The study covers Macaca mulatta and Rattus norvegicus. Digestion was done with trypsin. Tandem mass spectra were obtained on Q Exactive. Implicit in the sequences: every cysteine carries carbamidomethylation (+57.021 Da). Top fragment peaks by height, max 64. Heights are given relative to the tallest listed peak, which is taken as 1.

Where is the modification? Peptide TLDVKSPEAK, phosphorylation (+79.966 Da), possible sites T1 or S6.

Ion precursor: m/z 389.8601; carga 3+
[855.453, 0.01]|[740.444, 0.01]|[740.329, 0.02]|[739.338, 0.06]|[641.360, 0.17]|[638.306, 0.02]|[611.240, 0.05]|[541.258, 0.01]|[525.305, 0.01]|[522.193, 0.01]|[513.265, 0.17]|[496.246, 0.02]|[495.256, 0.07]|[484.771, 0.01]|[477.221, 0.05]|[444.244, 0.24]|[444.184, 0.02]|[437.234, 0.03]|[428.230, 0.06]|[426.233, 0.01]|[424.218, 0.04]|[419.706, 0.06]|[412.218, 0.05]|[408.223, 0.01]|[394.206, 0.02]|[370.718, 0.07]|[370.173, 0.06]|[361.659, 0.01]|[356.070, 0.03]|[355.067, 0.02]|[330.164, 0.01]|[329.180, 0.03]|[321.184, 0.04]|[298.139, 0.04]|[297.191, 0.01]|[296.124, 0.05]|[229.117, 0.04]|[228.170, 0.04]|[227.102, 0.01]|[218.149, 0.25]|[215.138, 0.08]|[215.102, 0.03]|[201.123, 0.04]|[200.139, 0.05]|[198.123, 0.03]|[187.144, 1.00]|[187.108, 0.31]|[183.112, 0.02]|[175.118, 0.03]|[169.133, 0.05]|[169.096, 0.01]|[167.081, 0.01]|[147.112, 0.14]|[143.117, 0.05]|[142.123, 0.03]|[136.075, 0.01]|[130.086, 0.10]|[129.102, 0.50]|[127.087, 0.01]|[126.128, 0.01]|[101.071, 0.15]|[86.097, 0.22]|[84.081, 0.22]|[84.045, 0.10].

The location is S6: TLDVKS[Phospho]PEAK. Compatible with b2 at 215.138, y7(2+) at 419.706 and y6 at 739.338: S6. Not compatible: T1.

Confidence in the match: 99%
Identified fragments: [(84.045, "imm E-H2O"), (84.081, "imm K-NH3"), (86.097, "imm L/I"), (129.102, "y1-H2O"), (130.086, "y1-NH3"), (147.112, "y1"), (187.108, "internal DV-CO"), (187.144, "a2"), (200.139, "y2-H2O"), (201.123, "y2-NH3"), (215.102, "internal DV"), (215.138, "b2"), (218.149, "y2"), (227.102, "internal PE"), (228.170, "internal VK"), (229.117, "internal LD"), (298.139, "internal PEA"), (321.184, "y6-H3PO4(2+)"), (329.180, "y3-H2O"), (330.164, "b3"), (361.659, "y6-NH3(2+)"), (370.173, "y6(2+)"), (370.718, "y7-H3PO4(2+)"), (419.706, "y7(2+)"), (426.233, "y4-H2O"), (428.230, "y8-H3PO4(2+)"), (444.244, "y4"), (477.221, "y8(2+)"), (484.771, "y9-H3PO4(2+)"), (513.265, "y5-H3PO4"), (522.193, "internal KS[Phospho]PE"), (611.240, "y5"), (641.360, "y6-H3PO4"), (739.338, "y6"), (855.453, "y8-H3PO4")]